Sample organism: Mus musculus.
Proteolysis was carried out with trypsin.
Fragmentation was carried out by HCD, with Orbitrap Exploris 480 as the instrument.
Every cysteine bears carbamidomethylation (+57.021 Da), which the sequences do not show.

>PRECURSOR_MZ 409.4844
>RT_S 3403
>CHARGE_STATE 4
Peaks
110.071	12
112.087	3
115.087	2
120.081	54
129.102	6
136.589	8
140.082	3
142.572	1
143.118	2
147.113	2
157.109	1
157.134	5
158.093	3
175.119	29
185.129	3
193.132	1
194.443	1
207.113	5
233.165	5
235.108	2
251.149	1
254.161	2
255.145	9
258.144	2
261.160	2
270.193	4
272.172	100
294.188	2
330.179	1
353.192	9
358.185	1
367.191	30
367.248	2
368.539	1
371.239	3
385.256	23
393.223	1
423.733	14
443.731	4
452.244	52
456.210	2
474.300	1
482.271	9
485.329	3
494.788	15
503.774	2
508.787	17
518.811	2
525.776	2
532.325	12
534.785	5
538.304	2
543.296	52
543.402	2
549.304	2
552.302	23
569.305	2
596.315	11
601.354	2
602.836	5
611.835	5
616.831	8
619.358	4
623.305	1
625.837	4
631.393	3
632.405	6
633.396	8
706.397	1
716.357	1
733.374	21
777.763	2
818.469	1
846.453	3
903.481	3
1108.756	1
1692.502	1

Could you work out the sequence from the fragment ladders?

The precursor at m/z 409.4844, charge 4+, has a neutral mass of 1633.908 Da.

For the y series, read from the C-terminus and start from water plus a proton (19.018):
y1 175.119: +156.101 = R
y2 272.172: +97.053 = P
y3 385.256: +113.084 = L/I
y4 532.325: +147.069 = F
y5 619.358: +87.033 = S
MH+ exceeds the last y ion by 1015.56, corresponding to an unassigned stretch

b ladder (N-terminus first), start = proton (1.007):
b2 270.193: +269.186 = a gap that may be L/I + R (this step gives no order)
b3 367.248: +97.055 = P
b4 482.271: +115.023 = a mass that would fit D
b5 596.315: +114.044 = N
b6 733.374: +137.059 = H
b7 846.453: +113.079 = L/I
b8 903.481: +57.028 = G

From b 903.481, y 619.358 and the neutral mass: 113.08 = L/I

Reading, N- to C-terminus: <gap 269.186>P<gap 115.023>NHLGLSFLPR (unresolved stretches are given as masses). Mass does not tell L from I, so L stands for either.

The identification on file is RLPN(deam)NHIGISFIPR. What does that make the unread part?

269.186 = RL (calculated 269.185)
115.023 = N(deam) (calculated 115.027)
The whole peptide comes to 1633.905 Da, against 1633.908 measured.

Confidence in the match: probable, 90%
Alternative assignments: RLPNN(deam)HIGISFIPR (unlikely, 5%)
Assigned peaks, taking the likeliest candidate:
175.119 y1
272.172 y2
136.589 y2^2
385.256 y3
193.132 y3^2
532.325 y4
619.358 y5
270.193 b2
367.248 b3
482.271 b4
596.315 b5
733.374 b6
367.191 b6^2
846.453 b7
423.733 b7^2
903.481 b8
452.244 b8^2
508.787 b9^2
552.302 b10^2
368.539 b10^3
625.837 b11^2
157.109 y1-18
158.093 y1-17
254.161 y2-18
255.145 y2-17
358.185 b6-18^2
443.731 b8-17^2
543.296 b10-18^2
616.831 b11-18^2
818.469 a7
207.113 SF-28 internal
233.165 FI-28 internal
235.108 SF internal
251.149 HI internal
258.144 GIS internal
261.160 FI internal
110.071 imm. H
112.087 imm. R-17
120.081 imm. F